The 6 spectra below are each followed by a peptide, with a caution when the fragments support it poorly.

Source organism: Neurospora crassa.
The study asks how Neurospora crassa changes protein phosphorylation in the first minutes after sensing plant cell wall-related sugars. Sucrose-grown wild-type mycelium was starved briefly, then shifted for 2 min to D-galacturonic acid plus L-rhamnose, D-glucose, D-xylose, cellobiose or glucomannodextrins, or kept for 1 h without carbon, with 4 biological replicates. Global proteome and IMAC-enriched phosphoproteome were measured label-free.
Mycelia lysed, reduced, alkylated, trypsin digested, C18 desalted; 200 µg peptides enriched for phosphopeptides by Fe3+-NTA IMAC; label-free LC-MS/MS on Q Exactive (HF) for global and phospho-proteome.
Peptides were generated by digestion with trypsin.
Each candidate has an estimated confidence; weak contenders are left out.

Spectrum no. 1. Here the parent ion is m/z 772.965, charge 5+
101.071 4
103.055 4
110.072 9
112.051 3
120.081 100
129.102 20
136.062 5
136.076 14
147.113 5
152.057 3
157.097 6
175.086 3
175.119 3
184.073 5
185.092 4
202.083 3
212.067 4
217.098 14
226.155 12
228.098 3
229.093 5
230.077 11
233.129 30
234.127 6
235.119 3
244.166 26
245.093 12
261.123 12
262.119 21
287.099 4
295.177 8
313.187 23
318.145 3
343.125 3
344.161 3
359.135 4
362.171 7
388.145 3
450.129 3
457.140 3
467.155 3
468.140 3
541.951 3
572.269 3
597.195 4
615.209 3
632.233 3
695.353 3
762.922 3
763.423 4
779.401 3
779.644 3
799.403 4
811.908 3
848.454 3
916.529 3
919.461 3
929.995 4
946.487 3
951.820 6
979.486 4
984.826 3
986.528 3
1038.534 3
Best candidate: FNNDGTPYTAQSTHQQLYGNPHAFRPPPPSKS[+79.9663]PK with an M+1 precursor [70%]; alternatively FNN[+0.9840]DGTPYTAQSTHQQLYGNPHAFRPPPPSKS[+79.9663]PK [15%]; alternatively something unlisted [15%]
Species: Neurospora crassa | Observed mass: 3859.789 Da (M+1 peak)
Fragment ions (top candidate):
101.071 4 imm(Q)
103.055 4 unknown
110.072 9 imm(H)
112.051 3 unknown
120.081 100 imm(F)
129.102 20 y1-H2O
136.062 5 unknown
136.076 14 imm(Y)
147.113 5 y1
152.057 3 unknown
157.097 6 y3-H3PO4^2
175.086 3 unknown
175.119 3 unknown
184.073 5 unknown
185.092 4 internal PS
202.083 3 internal ND-CO
212.067 4 unknown
217.098 14 unknown
226.155 12 y2-H2O
228.098 3 unknown
229.093 5 internal NN
230.077 11 internal ND
233.129 30 internal PY-CO
234.127 6 a2
235.119 3 internal PH
244.166 26 y2
245.093 12 b2-NH3
261.123 12 internal PY
262.119 21 b2
287.099 4 internal NDG
295.177 8 unknown
313.187 23 y3-H3PO4
318.145 3 unknown
343.125 3 unknown
344.161 3 internal TPY-H2O
359.135 4 b3-NH3
362.171 7 internal TPY
388.145 3 internal NDGT
450.129 3 unknown
457.140 3 unknown
467.155 3 unknown
468.140 3 unknown
541.951 3 unknown
572.269 3 unknown
597.195 4 unknown
615.209 3 unknown
632.233 3 b6-NH3
695.353 3 unknown
762.922 3 y14-H3PO4^2
763.423 4 y14-H3PO4^2 isotope
779.401 3 unknown
779.644 3 unknown
799.403 4 unknown
811.908 3 y14^2
848.454 3 y16-H3PO4^2
916.529 3 y9-H3PO4
919.461 3 unknown
929.995 4 y17-H3PO4^2
946.487 3 unknown
951.820 6 unknown
979.486 4 unknown
984.826 3 unknown
986.528 3 y18-H3PO4^2
1038.534 3 unknown

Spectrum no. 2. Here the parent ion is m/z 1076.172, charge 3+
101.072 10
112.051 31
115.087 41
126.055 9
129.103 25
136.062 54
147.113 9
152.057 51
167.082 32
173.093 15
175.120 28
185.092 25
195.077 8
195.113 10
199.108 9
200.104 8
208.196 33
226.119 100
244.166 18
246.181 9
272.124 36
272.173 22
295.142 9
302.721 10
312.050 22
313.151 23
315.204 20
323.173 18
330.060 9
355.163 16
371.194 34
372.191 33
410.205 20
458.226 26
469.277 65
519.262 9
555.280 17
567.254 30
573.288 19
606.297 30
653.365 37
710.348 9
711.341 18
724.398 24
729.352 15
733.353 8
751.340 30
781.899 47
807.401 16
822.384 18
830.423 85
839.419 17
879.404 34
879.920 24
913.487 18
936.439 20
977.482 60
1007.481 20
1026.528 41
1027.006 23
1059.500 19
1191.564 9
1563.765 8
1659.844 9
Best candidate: TPSSTVSSPTNPQPSPPPSSNQVEAPSPGS[+79.9663]VK with an M+1 precursor [90%]
Explained intensity: 43% | Bond coverage: 10 of 31 | Observed mass: 3225.494 Da (M+1 peak)
Fragment ions:
101.072 10 imm(Q)
112.051 31 unknown
115.087 41 unknown
126.055 9 unknown
129.103 25 y1-H2O
136.062 54 unknown
147.113 9 y1
152.057 51 unknown
167.082 32 unknown
173.093 15 unknown
175.120 28 unknown
185.092 25 unknown
195.077 8 unknown
195.113 10 unknown
199.108 9 b2
200.104 8 unknown
208.196 33 unknown
226.119 100 unknown
244.166 18 unknown
246.181 9 y2
272.124 36 internal PSS
272.173 22 unknown
295.142 9 internal PTN-H2O
302.721 10 unknown
312.050 22 unknown
313.151 23 internal PTN
315.204 20 y3-H3PO4
323.173 18 internal PQP
330.060 9 unknown
355.163 16 b4-H2O
371.194 34 internal VSSP
372.191 33 unknown
410.205 20 internal PTNP
458.226 26 unknown
469.277 65 y5-H3PO4
519.262 9 unknown
555.280 17 b6-H2O
567.254 30 y5
573.288 19 b6
606.297 30 unknown
653.365 37 y7-H3PO4
710.348 9 unknown
711.341 18 unknown
724.398 24 y8-H3PO4
729.352 15 unknown
733.353 8 unknown
751.340 30 y7
781.899 47 y16-H3PO4^2
807.401 16 unknown
822.384 18 y8
830.423 85 y17-H3PO4^2
839.419 17 unknown
879.404 34 y17^2
879.920 24 unknown
913.487 18 unknown
936.439 20 unknown
977.482 60 unknown
1007.481 20 unknown
1026.528 41 unknown
1027.006 23 unknown
1059.500 19 b11
1191.564 9 y23^2
1563.765 8 unknown
1659.844 9 y17-H3PO4

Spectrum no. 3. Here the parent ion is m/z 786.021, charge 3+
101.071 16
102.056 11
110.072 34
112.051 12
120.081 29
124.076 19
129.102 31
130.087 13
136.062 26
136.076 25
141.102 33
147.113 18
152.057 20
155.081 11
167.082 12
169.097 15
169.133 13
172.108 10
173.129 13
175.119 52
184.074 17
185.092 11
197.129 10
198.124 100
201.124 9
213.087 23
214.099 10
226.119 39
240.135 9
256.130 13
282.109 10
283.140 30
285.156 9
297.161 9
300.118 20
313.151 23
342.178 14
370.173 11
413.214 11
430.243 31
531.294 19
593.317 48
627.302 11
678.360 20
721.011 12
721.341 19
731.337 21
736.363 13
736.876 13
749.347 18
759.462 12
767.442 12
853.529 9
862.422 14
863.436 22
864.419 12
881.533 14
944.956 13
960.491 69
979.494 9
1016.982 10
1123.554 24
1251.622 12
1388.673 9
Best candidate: GS[+79.9663]VSGPGQFAHQYPGQFTPSAR [90%]
Explained intensity: 42% | Bond coverage: 11 of 21 | Observed mass: 2355.041 Da
Fragment ions:
101.071 16 imm(Q)
102.056 11 unknown
110.072 34 imm(H)
112.051 12 unknown
120.081 29 imm(F)
124.076 19 unknown
129.102 31 unknown
130.087 13 unknown
136.062 26 unknown
136.076 25 imm(Y)
141.102 33 unknown
147.113 18 unknown
152.057 20 unknown
155.081 11 unknown
167.082 12 unknown
169.097 15 unknown
169.133 13 unknown
172.108 10 unknown
173.129 13 unknown
175.119 52 y1
184.074 17 unknown
185.092 11 unknown
197.129 10 unknown
198.124 100 unknown
201.124 9 unknown
213.087 23 unknown
214.099 10 unknown
226.119 39 b3-H3PO4
240.135 9 unknown
256.130 13 internal PSA
282.109 10 unknown
283.140 30 internal PGQ
285.156 9 unknown
297.161 9 unknown
300.118 20 unknown
313.151 23 b4-H3PO4
342.178 14 unknown
370.173 11 b5-H3PO4
413.214 11 y4-NH3
430.243 31 y4
531.294 19 y5
593.317 48 unknown
627.302 11 unknown
678.360 20 y6
721.011 12 unknown
721.341 19 y13-H2O^2
731.337 21 unknown
736.363 13 unknown
736.876 13 unknown
749.347 18 unknown
759.462 12 unknown
767.442 12 unknown
853.529 9 unknown
862.422 14 unknown
863.436 22 y8
864.419 12 unknown
881.533 14 unknown
944.956 13 y17^2
960.491 69 y9
979.494 9 unknown
1016.982 10 y19^2
1123.554 24 y10
1251.622 12 y11
1388.673 9 y12

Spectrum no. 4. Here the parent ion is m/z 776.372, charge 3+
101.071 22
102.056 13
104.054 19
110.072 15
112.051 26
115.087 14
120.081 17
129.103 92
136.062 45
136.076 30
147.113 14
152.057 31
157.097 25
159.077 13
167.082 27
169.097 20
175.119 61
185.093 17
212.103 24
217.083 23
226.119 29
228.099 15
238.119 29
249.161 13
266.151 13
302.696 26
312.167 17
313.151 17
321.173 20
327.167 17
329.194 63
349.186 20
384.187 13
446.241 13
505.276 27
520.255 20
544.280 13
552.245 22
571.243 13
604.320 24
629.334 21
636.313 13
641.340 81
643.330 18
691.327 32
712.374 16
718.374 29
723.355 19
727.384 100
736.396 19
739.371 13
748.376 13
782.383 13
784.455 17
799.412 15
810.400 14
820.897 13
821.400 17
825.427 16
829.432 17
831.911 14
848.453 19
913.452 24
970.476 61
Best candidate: S[+79.9663]VSAGQQVPSAQYLQQQQAAR with an M+2 precursor [25%]; alternatively something unlisted [75%]
Observed mass: 2326.094 Da (M+2 peak)
Fragment ions:
101.071 22 imm(Q)
102.056 13 unknown
104.054 19 unknown
110.072 15 unknown
112.051 26 unknown
115.087 14 unknown
120.081 17 unknown
129.103 92 unknown
136.062 45 unknown
136.076 30 imm(Y)
147.113 14 unknown
152.057 31 unknown
157.097 25 unknown
159.077 13 unknown
167.082 27 unknown
169.097 20 b2-H3PO4
175.119 61 y1
185.093 17 unknown
212.103 24 unknown
217.083 23 unknown
226.119 29 unknown
228.099 15 unknown
238.119 29 unknown
249.161 13 unknown
266.151 13 unknown
302.696 26 unknown
312.167 17 unknown
313.151 17 unknown
321.173 20 unknown
327.167 17 b4-H3PO4
329.194 63 unknown
349.186 20 unknown
384.187 13 b5-H3PO4
446.241 13 unknown
505.276 27 unknown
520.255 20 unknown
544.280 13 unknown
552.245 22 unknown
571.243 13 unknown
604.320 24 unknown
629.334 21 unknown
636.313 13 unknown
641.340 81 unknown
643.330 18 unknown
691.327 32 unknown
712.374 16 unknown
718.374 29 unknown
723.355 19 unknown
727.384 100 unknown
736.396 19 unknown
739.371 13 b8-H3PO4
748.376 13 unknown
782.383 13 unknown
784.455 17 unknown
799.412 15 unknown
810.400 14 unknown
820.897 13 unknown
821.400 17 unknown
825.427 16 unknown
829.432 17 y7
831.911 14 unknown
848.453 19 unknown
913.452 24 y16-H2O^2
970.476 61 unknown

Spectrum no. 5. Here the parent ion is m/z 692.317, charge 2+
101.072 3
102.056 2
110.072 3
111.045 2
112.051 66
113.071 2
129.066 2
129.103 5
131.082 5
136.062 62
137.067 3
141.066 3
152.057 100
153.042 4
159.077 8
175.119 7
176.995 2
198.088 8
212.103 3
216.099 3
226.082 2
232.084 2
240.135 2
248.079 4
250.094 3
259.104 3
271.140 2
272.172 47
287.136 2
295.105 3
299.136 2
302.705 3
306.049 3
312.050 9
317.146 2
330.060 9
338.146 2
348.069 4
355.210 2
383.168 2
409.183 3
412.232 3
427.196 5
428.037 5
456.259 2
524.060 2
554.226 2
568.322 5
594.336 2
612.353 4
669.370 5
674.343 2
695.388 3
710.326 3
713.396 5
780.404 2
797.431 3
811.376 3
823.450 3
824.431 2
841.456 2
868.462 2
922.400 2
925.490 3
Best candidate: GTGTGAQTGVTT[+79.9663]PR [95%]
Explained intensity: 25% | Bond coverage: 7 of 13 | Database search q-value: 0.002 | Species: Neurospora crassa | Observed mass: 1382.619 Da
Fragment ions:
101.072 3 imm(Q)
102.056 2 unknown
110.072 3 unknown
111.045 2 unknown
112.051 66 unknown
113.071 2 unknown
129.066 2 unknown
129.103 5 unknown
131.082 5 a2
136.062 62 unknown
137.067 3 unknown
141.066 3 b2-H2O
152.057 100 unknown
153.042 4 unknown
159.077 8 b2
175.119 7 y1
176.995 2 unknown
198.088 8 b3-H2O
212.103 3 unknown
216.099 3 b3
226.082 2 unknown
232.084 2 unknown
240.135 2 unknown
248.079 4 unknown
250.094 3 unknown
259.104 3 unknown
271.140 2 unknown
272.172 47 y2
287.136 2 internal QTG
295.105 3 unknown
299.136 2 b4-H2O
302.705 3 unknown
306.049 3 unknown
312.050 9 unknown
317.146 2 b4
330.060 9 unknown
338.146 2 unknown
348.069 4 unknown
355.210 2 y3-H3PO4
383.168 2 unknown
409.183 3 unknown
412.232 3 unknown
427.196 5 b6-H2O
428.037 5 unknown
456.259 2 y4-H3PO4
524.060 2 unknown
554.226 2 unknown
568.322 5 unknown
594.336 2 unknown
612.353 4 y6-H3PO4
669.370 5 unknown
674.343 2 unknown
695.388 3 unknown
710.326 3 y6
713.396 5 y7-H3PO4
780.404 2 unknown
797.431 3 unknown
811.376 3 y7
823.450 3 unknown
824.431 2 unknown
841.456 2 y8-H3PO4
868.462 2 unknown
922.400 2 y8-NH3
925.490 3 unknown

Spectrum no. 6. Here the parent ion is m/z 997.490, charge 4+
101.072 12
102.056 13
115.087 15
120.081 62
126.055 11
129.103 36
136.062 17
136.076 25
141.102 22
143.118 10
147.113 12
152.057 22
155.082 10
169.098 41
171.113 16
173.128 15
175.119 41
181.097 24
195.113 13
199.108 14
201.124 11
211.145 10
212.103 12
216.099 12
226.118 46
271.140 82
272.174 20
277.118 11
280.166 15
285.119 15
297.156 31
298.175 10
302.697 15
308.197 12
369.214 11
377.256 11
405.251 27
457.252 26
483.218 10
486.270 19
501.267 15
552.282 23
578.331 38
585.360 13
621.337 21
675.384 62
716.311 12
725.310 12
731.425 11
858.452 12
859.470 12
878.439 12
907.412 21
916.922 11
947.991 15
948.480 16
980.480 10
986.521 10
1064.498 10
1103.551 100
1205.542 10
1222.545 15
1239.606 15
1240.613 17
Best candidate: SLPPPPSES[+79.9663]PDHLSQPLATPQAPTVASVPQEQPSVYR with an M+2 precursor [35%]; alternatively SLPPPPSESPDHLSQPLAT[+79.9663]PQAPTVASVPQEQPSVYR with an M+2 precursor [5%]; alternatively SLPPPPS[+79.9663]ESPDHLSQPLATPQAPTVASVPQEQPSVYR with an M+2 precursor [5%]; alternatively SLPPPPSESPDHLS[+79.9663]QPLATPQAPTVASVPQEQPSVYR with an M+2 precursor [5%]; alternatively something unlisted [50%]
Observed mass: 3985.931 Da (M+2 peak)
Fragment ions (top candidate):
101.072 12 imm(Q)
102.056 13 imm(E)
115.087 15 unknown
120.081 62 unknown
126.055 11 unknown
129.103 36 unknown
136.062 17 unknown
136.076 25 imm(Y)
141.102 22 unknown
143.118 10 unknown
147.113 12 unknown
152.057 22 unknown
155.082 10 unknown
169.098 41 unknown
171.113 16 unknown
173.128 15 a2
175.119 41 y1
181.097 24 unknown
195.113 13 unknown
199.108 14 unknown
201.124 11 b2
211.145 10 unknown
212.103 12 unknown
216.099 12 unknown
226.118 46 unknown
271.140 82 unknown
272.174 20 unknown
277.118 11 unknown
280.166 15 b3-H2O
285.119 15 unknown
297.156 31 internal PQA
298.175 10 b3
302.697 15 unknown
308.197 12 internal LPP
369.214 11 internal APTV
377.256 11 unknown
405.251 27 internal LPPP
457.252 26 unknown
483.218 10 internal PQEQ
486.270 19 unknown
501.267 15 unknown
552.282 23 y9^2
578.331 38 unknown
585.360 13 unknown
621.337 21 y5
675.384 62 unknown
716.311 12 unknown
725.310 12 unknown
731.425 11 unknown
858.452 12 unknown
859.470 12 unknown
878.439 12 y7
907.412 21 unknown
916.922 11 unknown
947.991 15 unknown
948.480 16 unknown
980.480 10 unknown
986.521 10 unknown
1064.498 10 unknown
1103.551 100 y9
1205.542 10 unknown
1222.545 15 unknown
1239.606 15 unknown
1240.613 17 unknown